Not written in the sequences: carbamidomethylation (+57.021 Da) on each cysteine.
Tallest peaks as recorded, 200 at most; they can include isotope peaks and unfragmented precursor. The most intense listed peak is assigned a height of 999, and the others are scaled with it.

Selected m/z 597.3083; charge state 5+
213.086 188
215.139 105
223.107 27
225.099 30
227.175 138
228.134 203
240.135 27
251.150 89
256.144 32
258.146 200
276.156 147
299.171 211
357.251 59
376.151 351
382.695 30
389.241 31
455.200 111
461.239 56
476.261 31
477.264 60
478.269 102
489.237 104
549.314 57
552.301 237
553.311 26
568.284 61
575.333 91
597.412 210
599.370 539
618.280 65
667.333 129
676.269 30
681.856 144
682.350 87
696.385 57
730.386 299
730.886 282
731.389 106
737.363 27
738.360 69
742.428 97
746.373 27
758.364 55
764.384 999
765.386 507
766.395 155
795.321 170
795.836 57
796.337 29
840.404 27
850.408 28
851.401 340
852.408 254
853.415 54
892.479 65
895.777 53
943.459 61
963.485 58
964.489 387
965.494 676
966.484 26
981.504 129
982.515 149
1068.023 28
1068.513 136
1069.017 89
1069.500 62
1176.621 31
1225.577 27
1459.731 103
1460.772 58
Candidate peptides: {"SIVALNLHSYGSGSHPWGNLKPDYLEK": "probable, 90%"}
PTMs: none
Precursor mass error: +0.5 ppm
Matched intensity: 43%
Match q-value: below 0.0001
Assigned peaks:
276.156	y2+
389.241	y3+
552.301	y4+
667.333	y5+
764.384	y6+
382.695	y6++
892.479	y7+
1176.621	y10+
681.856	y11++
730.386	y12++
1068.023	y19++
258.146	y2-H2O+
746.373	y6-H2O+
299.171	ALN internal
376.151	PDY internal
489.237	PDYL internal
618.280	PDYLE internal
696.385	PWGNLK internal
730.886	y12++ isotope
731.389	y12++ 2nd isotope
765.386	y6+ isotope
766.395	y6+ 2nd isotope

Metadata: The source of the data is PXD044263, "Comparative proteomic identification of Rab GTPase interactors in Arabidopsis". The sample was prepared from Arabidopsis thaliana. Digestion of the proteins employed trypsin. The instrument was Q Exactive.